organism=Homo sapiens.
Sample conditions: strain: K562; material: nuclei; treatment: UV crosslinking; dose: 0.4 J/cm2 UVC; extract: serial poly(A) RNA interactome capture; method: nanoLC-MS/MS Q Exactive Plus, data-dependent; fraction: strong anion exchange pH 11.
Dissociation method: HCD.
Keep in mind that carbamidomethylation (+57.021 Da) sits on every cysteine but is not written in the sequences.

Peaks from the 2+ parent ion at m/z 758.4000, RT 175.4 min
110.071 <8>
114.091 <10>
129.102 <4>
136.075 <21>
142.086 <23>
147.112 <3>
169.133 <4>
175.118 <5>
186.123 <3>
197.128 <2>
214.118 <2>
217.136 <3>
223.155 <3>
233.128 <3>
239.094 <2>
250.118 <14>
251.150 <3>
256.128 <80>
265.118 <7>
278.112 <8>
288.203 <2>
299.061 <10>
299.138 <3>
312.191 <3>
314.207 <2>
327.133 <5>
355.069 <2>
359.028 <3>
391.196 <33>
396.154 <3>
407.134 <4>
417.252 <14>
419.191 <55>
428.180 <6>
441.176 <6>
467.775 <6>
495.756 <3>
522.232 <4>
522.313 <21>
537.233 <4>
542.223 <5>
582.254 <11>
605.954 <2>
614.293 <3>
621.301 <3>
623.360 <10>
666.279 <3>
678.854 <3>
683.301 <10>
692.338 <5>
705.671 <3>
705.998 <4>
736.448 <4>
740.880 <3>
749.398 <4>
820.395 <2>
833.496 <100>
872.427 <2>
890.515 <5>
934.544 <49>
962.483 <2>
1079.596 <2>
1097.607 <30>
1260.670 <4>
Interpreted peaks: 175.118 is y1 +R; 288.203 is y2 +L; 522.313 is y4 +PH; 623.360 is y5 +T; 736.448 is y6 +I; 833.496 is y7 +P; 417.252 is y7^2; 934.544 is y8 +T; 467.775 is y8^2; 1097.607 is y9 +Y; 1260.670 is y10 +Y; 142.086 is b1 +(ac)-V; 256.128 is b2 +N; 419.191 is b3 +Y; 582.254 is b4 +Y; 683.301 is b5 +T; 1079.596 is y9-H2O; 678.854 is y11-H2O^2; 666.279 is b5-NH3; 114.091 is a1; 391.196 is a3; 749.398 is prec-H2O^2; 223.155 is HL-CO internal; 250.118 is NY-CO internal; 251.150 is HL internal; 265.118 is YT internal; 278.112 is NY internal; 299.138 is YY-CO internal; 312.191 is TPI internal; 327.133 is YY internal; 428.180 is YYT internal; 441.176 is NYY internal; 542.223 is NYYT internal; 110.071 is imm H; 136.075 is imm Y
Top candidate: (ac)-VNYYTPITPHLR
Estimated probability: 99%
PTMs: acetylation on the N-terminus
Matched intensity: 86%
From protein: Polypyrimidine tract-binding protein 3 (PTBP3, O95758)
Taxon: Homo sapiens